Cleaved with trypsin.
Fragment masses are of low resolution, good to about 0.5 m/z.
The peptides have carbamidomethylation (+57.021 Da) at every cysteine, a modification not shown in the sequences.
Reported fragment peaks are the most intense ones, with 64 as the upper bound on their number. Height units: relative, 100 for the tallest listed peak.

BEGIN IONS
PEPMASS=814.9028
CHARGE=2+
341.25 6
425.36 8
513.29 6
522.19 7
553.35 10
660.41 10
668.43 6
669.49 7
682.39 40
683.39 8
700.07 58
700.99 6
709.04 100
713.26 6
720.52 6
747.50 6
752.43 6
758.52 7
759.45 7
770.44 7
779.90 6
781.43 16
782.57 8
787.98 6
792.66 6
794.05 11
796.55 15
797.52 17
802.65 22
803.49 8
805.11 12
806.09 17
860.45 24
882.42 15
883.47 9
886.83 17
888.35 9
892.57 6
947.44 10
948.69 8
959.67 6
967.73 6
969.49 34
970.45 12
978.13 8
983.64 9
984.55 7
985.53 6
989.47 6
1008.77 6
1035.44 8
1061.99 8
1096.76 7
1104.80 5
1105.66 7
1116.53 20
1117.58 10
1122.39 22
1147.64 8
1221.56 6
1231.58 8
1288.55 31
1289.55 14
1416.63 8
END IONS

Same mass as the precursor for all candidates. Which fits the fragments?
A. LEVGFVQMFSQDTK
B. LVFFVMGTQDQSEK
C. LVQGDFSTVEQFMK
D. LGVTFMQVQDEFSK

C, which is LVQGDFSTVEQFMK. Matched fragment ions of the b and y series: 2 for A, 6 for B, 17 for C and 1 for D.

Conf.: 99%
What each peak is:
  425.36 y3
  553.35 y4
  682.39 y5
  781.43 y6
  882.42 y7
  969.49 y8
  1116.53 y9
  1231.58 y10
  1288.55 y11
  1416.63 y12
  709.04 y12++
  758.52 y13++
  341.25 b3
  513.29 b5
  660.41 b6
  747.50 b7
  947.44 b9
  700.07 y12-H2O++
  806.09 precursor-H2O++
  683.39 y5 isotope
  782.57 y6 isotope
  883.47 y7 isotope
  970.45 y8 isotope
  1117.58 y9 isotope
  1289.55 y11 isotope